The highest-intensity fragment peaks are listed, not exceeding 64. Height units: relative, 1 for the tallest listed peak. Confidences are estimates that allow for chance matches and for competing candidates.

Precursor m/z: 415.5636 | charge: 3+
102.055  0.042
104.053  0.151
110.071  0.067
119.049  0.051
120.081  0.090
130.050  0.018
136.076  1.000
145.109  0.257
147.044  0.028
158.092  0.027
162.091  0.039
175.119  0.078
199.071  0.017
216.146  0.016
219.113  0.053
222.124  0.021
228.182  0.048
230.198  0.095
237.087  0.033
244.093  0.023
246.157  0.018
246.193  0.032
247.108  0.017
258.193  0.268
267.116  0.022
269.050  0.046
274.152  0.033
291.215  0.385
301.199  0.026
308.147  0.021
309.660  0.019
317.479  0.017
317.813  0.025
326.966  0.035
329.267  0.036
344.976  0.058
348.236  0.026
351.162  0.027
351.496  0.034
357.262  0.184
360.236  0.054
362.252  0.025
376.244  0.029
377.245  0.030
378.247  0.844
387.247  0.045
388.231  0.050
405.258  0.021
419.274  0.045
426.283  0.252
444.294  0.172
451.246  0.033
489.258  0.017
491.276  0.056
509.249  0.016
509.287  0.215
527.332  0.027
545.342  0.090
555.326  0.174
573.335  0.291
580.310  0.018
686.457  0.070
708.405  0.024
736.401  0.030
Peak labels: {"291.215": "y1", "378.247": "y2", "509.287": "y3", "258.193": "b1", "357.262": "b2", "444.294": "b3", "573.335": "b4", "736.401": "b5", "360.236": "y2-H2O", "491.276": "y3-H2O", "426.283": "b3-H2O", "555.326": "b4-H2O", "230.198": "a1", "329.267": "a2", "545.342": "a4", "708.405": "a5", "102.055": "imm E", "104.053": "imm M", "136.076": "imm Y", "145.109": "whole tag"}
Proposed peptide: (itraq4)-LVSEYMSK(itraq4) (prob. 0.99)
Modifications: an iTRAQ 4-plex tag on the N-terminus and an iTRAQ 4-plex tag on K8 | Molecular formula: C50[13C]6H93N11[15N]2O16S | Calculated mass: 1243.6726 Da | Explained intensity: 76% | Bond coverage: 7 of 7 | Protein: Alcohol dehydrogenase class-3 (Adh5, P28474) | Residues: 331-338 | Stretches of unproven order: none

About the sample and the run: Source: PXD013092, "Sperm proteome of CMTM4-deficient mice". The specimen is from Mus musculus. Recorded for this sample: material: sperm; itraq mix: Cmtm4 knockout and wild type. Proteins were subjected to digestion with trypsin. Acquired on Q Exactive.